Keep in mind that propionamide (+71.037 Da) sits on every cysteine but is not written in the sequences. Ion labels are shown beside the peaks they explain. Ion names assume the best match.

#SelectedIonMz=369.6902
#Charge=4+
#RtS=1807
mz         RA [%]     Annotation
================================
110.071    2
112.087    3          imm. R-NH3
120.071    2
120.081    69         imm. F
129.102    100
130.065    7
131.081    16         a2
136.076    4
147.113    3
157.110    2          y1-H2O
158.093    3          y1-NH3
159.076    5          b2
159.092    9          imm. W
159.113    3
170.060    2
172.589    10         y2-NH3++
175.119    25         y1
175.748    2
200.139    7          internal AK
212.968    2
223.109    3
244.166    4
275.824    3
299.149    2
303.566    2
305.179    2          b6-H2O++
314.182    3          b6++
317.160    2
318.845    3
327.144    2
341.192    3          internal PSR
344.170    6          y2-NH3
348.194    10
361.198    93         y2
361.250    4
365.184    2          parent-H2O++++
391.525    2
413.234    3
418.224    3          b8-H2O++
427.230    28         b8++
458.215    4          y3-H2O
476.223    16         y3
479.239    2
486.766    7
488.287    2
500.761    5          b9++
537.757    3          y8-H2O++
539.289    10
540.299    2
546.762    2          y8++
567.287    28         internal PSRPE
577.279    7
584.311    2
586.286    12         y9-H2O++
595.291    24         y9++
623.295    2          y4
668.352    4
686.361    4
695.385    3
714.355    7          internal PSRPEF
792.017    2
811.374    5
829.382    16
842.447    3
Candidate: SAKPSRPEFDWR
ID confidence: high
Modified residues: none
Theoretical neutral mass: 1474.7317 Da
Precursor mass error: -0.0 ppm
Share of listed intensity explained: 63%
Bond coverage: 8 of 11
Neutral mass: 1474.732 Da
Order not fixed by the main ion series: S1-A2, S5-R6, P7-E8

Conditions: The sample was taken from Bos taurus. Conditions of this sample: strain: German Holstein; material: kidney cortex and medulla; medium: total mixed ration, 15% crude protein. Peptides were produced with trypsin as the protease. Spectra from Q Exactive HF.